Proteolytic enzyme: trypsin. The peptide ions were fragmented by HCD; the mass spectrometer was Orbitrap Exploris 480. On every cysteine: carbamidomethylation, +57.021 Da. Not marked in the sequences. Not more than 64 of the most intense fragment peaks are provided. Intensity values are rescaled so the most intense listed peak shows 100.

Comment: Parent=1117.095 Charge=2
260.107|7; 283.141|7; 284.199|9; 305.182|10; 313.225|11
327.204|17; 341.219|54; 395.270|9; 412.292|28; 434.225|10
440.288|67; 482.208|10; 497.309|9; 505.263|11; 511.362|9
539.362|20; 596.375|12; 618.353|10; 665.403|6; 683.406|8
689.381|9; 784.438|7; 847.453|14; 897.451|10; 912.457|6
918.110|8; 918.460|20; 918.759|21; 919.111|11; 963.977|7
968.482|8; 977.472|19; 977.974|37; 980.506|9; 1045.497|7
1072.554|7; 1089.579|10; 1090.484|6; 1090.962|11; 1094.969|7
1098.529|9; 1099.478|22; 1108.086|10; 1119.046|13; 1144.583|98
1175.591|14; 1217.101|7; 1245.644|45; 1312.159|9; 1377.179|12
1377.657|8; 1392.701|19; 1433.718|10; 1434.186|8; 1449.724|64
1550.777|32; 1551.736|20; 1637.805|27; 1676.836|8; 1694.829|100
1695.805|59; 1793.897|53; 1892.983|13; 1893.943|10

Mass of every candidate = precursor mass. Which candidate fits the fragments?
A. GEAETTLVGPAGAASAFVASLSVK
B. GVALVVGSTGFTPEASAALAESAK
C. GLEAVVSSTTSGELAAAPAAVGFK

Option: B; peptide: GVALVVGSTGFTPEASAALAESAK. Matches (b and y ions) = 0 for A, 21 for B and 0 for C.

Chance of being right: 90%
Assignments: y3 (305.182); y4 (434.225); y5 (505.263); y6 (618.353); y7 (689.381); y9 (847.453); y12 (1144.583); y13 (1245.644); y14 (1392.701); y15 (1449.724); y16 (1550.777); y17 (1637.805); y18 (1694.829); y19 (1793.897); y19 2+ (897.451); y20 (1892.983); b4 (341.219); b5 (440.288); b6 (539.362); b7 (596.375); b8 (683.406); b8-H2O (665.403); a4 (313.225); a5 (412.292); a6 (511.362); parent-H2O 2+ (1108.086); int. VAL (284.199); int. AALA (327.204)